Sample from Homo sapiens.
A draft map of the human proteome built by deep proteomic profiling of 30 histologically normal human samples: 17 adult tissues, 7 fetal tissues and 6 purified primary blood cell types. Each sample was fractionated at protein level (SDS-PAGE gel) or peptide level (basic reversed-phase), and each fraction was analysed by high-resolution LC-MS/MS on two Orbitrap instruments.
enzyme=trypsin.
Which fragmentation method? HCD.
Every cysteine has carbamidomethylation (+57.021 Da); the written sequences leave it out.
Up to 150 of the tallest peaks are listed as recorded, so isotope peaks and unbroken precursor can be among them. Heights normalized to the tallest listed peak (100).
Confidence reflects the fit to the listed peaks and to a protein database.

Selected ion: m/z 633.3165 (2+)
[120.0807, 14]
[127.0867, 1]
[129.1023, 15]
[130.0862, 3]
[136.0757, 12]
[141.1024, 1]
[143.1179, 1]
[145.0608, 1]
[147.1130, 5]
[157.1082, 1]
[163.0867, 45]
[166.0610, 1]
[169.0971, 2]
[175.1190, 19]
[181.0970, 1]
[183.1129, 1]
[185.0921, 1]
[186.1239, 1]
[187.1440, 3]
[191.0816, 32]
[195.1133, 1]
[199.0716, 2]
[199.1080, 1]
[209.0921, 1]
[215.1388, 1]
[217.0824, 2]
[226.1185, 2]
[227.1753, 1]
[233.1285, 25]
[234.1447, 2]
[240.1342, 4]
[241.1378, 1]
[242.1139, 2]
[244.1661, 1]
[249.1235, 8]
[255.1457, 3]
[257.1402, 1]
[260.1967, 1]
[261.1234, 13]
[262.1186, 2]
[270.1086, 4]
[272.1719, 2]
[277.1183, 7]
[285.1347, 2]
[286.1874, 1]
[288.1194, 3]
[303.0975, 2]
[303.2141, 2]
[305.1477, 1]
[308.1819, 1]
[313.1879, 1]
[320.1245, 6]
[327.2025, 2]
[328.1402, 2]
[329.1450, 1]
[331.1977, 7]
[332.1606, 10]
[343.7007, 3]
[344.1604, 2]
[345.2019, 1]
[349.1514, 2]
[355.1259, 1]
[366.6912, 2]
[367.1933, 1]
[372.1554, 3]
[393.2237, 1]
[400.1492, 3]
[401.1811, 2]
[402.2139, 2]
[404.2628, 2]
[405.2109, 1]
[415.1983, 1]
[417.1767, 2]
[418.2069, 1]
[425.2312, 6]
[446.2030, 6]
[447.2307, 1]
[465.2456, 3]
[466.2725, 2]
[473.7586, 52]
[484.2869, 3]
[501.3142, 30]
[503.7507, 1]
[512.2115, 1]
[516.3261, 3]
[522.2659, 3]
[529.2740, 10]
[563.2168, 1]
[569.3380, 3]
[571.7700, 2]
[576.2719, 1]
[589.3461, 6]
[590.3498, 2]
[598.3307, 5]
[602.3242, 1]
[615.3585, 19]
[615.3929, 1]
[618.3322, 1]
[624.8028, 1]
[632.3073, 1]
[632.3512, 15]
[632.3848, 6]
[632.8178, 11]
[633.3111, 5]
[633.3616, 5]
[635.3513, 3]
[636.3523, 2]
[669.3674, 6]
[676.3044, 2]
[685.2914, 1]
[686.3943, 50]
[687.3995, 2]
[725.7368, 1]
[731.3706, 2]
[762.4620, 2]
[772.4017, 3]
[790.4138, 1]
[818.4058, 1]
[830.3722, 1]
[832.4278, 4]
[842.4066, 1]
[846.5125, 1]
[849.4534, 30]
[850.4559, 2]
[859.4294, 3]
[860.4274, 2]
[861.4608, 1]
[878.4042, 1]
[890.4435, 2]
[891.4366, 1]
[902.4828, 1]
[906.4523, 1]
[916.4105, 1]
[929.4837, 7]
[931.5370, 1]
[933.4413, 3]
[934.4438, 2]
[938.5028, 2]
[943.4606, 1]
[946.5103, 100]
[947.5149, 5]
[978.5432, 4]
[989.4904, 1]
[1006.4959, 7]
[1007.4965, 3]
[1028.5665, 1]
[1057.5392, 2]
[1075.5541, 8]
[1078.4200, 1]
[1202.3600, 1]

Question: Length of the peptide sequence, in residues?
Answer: Its length is 10 residues.

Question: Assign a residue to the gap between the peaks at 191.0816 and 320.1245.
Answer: For a gap of 129.0429, the match is glutamate (E), with residue mass 129.0426.

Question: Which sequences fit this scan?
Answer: [+43.0058]-FEPYANPTKR (99%)

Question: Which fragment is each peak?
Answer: y1 = 175.1190; y2 = 303.2141; y3 = 404.2628; y4 = 501.3142; y5 = 615.3585; y5++ = 308.1819; y6 = 686.3943; y6++ = 343.7007; y7 = 849.4534; y7++ = 425.2312; y8 = 946.5103; y8++ = 473.7586; y9 = 1075.5541; b1 = 191.0816; b2 = 320.1245; b3 = 417.1767; y1-H2O = 157.1082; y2-NH3 = 286.1874; y4-NH3 = 484.2869; y5-NH3 = 598.3307; y6-NH3 = 669.3674; y7-NH3 = 832.4278; y8-NH3 = 929.4837; y8-NH3++ = 465.2456; y9-H2O = 1057.5392; y9-H2O++ = 529.2740; a1 = 163.0867; parent-NH3++ = 624.8028; int. PT-H2O = 181.0970; int. PT = 199.1080; int. PY-CO = 233.1285; int. PY = 261.1234; int. PTK = 327.2025; int. PYA = 332.1606; int. YAN = 349.1514; int. PYAN = 446.2030; imm(F) = 120.0807; imm(Y) = 136.0757; y6 isotope = 687.3995; y7 isotope = 850.4559; y8 isotope = 947.5149

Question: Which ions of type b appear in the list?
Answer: b1, b2 and b3.

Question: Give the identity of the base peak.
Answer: The annotation at m/z 946.5103 is y8, which stands for the last 8 residues (PYANPTKR), charge 1+.

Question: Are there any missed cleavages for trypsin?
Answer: 1 (after K9).